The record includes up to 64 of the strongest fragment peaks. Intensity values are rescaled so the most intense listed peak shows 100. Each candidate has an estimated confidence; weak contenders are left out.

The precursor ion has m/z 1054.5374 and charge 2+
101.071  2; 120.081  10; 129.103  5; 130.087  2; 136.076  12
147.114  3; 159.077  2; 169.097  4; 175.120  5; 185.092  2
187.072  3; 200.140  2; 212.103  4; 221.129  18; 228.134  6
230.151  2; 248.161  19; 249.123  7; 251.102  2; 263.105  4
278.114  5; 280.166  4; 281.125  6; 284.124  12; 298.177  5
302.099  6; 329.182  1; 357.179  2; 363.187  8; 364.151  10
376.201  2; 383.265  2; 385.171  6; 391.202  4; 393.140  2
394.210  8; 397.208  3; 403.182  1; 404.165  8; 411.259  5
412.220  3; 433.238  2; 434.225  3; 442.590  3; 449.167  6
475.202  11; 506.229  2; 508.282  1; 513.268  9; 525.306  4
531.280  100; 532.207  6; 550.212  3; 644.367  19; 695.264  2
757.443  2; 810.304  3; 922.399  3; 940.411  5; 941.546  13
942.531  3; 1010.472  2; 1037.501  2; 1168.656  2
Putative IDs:
* TFDADYNLINPSIIPADTK (prob. 0.99)
Mods: none | Formula: C95H146N22O32 | Monoisotopic mass: 2107.0474 Da | Precursor error: +6.1 ppm | Neutral mass: 2107.060 Da
Ion assignments:
ion	m/z
y(5)	531.28
y(2)	248.16
y(6)	644.37
a(2)	221.13
y(9)	941.55
immonium Y	136.08
PAD internal	284.12
b(3)	364.15
immonium F	120.08
y(5)-18	513.27
y(3)	363.19
b(2)	249.12
DAD internal	302.10
NL internal	228.13
PADT internal	385.17
FDAD internal	449.17
b(5)-18	532.21
PSII internal	411.26
YN internal	278.11
PSI internal	298.18
y(1)-18	129.10
b(8)	940.41
NP internal	212.10
YNL internal	391.20
PA internal	169.10
FD internal	263.11
PSI-18 internal	280.17
y(1)	147.11
b(5)	550.21
INPS internal	412.22
b(8)-18	922.40
b(7)-17	810.30
IPAD internal	397.21
y(4)	434.23
DA internal	187.07
DA-28 internal	159.08
PS internal	185.09
y(2)-18	230.15
DYNL internal	506.23
DYN internal	393.14
y(11)	1168.66
NL-28 internal	200.14
b(6)-18	695.26
y(1)-17	130.09
y(7)	757.44

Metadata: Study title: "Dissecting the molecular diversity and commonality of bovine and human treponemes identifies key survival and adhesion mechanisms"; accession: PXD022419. Conditions of this sample: organism: Treponema sp. T19; material: cell pellet. Enzymatic digestion was performed using trypsin. Instrument: Q Exactive.